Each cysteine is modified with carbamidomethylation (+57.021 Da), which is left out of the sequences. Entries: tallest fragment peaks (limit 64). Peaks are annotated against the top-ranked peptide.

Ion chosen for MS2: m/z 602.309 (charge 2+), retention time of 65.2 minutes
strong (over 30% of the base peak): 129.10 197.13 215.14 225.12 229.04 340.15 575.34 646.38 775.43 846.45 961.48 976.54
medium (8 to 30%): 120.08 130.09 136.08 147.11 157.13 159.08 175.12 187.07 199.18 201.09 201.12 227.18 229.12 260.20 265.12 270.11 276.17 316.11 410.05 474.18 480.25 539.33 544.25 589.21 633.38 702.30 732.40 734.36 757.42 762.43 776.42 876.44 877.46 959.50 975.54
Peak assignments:
- y6, 646.38
- a2, 215.14
- y9, 961.48
- y7, 775.43
- b2-H2O, 225.12
- y8, 846.45
- b3-H2O, 340.15
- y1-H2O, 129.10
- y5, 575.34
- y1, 147.11
- y2, 260.20
- internal-IL-CO, 199.18
- internal-DA, 187.07
- internal-AS, 159.08
- y7-H2O, 757.42
- internal-LD, 229.12
- internal-AE, 201.09
- internal-IL, 227.18
- y1-NH3, 130.09
- internal-DAE, 316.11
- internal-LD-CO, 201.12
Peptide: ELDAEASDILK (confidence 0.99)
Modifications: none
Molecular formula: C51H86N12O21
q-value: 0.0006
Protein: Protein unc-13 homolog A (UNC13A, Q9UPW8)
Order taken from the database: E1-L2, S7-I9

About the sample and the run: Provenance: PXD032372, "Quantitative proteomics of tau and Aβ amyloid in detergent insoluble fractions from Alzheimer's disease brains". The sample was sourced from Homo sapiens. Sarkosyl-insoluble pellets from frontal cortex of Alzheimer's disease brains were analysed by quantitative proteomics to measure amyloid-beta and tau peptides and their modifications. All runs are from AD brains; there is no control group. Sample conditions: material: frontal cortex; clinical group: Alzheimer's disease. Digestion was done with trypsin. Acquisition: HCD on Orbitrap Eclipse.